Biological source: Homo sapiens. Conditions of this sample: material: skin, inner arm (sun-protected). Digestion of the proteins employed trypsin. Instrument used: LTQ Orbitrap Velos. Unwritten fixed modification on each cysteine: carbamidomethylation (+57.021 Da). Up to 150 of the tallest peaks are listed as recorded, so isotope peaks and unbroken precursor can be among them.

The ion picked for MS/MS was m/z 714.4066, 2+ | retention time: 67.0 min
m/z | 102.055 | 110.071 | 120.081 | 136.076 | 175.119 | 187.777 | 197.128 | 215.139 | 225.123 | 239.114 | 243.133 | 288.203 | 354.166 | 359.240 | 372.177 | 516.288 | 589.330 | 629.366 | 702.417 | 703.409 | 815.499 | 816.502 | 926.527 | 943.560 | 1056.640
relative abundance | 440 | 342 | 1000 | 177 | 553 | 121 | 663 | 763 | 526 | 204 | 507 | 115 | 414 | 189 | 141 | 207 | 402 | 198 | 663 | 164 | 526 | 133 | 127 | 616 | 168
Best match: ELELQILTEAIR (prob. 99%)
PTMs: none | Share of listed intensity explained: 67% | Bonds covered: 9 of 11 | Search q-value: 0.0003 | From protein: Rho guanine nucleotide exchange factor 7 (ARHGEF7, Q14155) | Precursor neutral mass: 1426.799 Da
Assigned peaks: a1 102.06, y1 175.12, a2 215.14, b2-18 225.12, b2 243.13, y2 288.20, b3-18 354.17, y3 359.24, b3 372.18, y5 589.33, y6 702.42, y7 815.50, y7 M+1 816.50, y8-17 926.53, y8 943.56, y9 1056.64